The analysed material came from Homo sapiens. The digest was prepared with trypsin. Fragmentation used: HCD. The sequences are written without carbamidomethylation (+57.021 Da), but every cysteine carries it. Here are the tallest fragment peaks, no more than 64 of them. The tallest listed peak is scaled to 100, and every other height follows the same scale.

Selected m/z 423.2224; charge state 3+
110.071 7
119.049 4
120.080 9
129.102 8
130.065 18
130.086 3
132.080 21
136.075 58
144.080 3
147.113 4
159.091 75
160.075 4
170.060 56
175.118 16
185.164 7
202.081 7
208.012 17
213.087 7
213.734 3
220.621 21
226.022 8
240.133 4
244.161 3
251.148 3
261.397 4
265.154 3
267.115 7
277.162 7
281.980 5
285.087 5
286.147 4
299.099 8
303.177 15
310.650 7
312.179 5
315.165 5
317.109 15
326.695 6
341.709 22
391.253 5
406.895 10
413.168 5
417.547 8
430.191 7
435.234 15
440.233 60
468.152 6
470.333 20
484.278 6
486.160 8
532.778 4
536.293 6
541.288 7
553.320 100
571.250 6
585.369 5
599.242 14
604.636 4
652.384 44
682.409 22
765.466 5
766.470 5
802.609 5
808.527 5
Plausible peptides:
1. WN[Deamidated]SNLVIHQR, very high
Chemical formula: C56H86N18O16 | Backbone bonds with an ion: 7 of 9 | Order not fixed by the main ion series: N2-N4
Fragment ions: 553.320: y4; 159.091: imm(W); 440.233: y3; 652.384: y5; 220.621: y3++; 175.118: y1; 303.177: y2; 317.109: internal-N[Deamidated]SN; 599.242: b5-NH3; 417.547: prec-NH3+++; 299.099: internal-N[Deamidated]SN-H2O; 486.160: b4-NH3; 202.081: internal-SN; 277.162: y4++; 541.288: y9++; 430.191: internal-N[Deamidated]SNL; 110.071: imm(H); 326.695: y5++; 536.293: y4-NH3; 285.087: b2-NH3; 315.165: internal-SNL; 765.466: y6; 532.778: y9-NH3++; 286.147: y2-NH3; 251.148: internal-IH